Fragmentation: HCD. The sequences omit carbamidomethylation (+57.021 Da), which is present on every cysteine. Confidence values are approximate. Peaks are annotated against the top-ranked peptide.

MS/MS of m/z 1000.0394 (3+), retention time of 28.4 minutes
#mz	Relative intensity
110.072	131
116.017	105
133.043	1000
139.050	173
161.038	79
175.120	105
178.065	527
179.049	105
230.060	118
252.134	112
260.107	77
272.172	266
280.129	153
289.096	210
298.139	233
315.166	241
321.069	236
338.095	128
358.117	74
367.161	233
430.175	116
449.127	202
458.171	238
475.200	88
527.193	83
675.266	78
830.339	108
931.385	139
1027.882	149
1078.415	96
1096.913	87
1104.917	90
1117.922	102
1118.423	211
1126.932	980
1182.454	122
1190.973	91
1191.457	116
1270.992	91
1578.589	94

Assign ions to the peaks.
110.072 -> imm. H, 133.043 -> imm. C(cam), 175.120 -> y1, 260.107 -> VC internal, 272.172 -> y2, 280.129 -> b3-18, 289.096 -> CQ internal, 298.139 -> b3, 321.069 -> CC internal, 430.175 -> a4, 449.127 -> CCQ internal, 458.171 -> b4, 675.266 -> PTCCR internal, 830.339 -> y6, 931.385 -> y7, 1027.882 -> y15^2, 1078.415 -> y16^2, 1117.922 -> y17-18^2, 1118.423 -> y17-17^2, 1126.932 -> y17^2, 1182.454 -> y18-17^2, 1190.973 -> y18^2, 1270.992 -> y19^2, 1578.589 -> y12

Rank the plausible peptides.
(pyro)-QSVCCQPTCCRPTCCETTCCHPR
Confidence: 99%

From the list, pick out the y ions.
y1, y2, y6, y7, y12, y15, y16, y17, y18 and y19.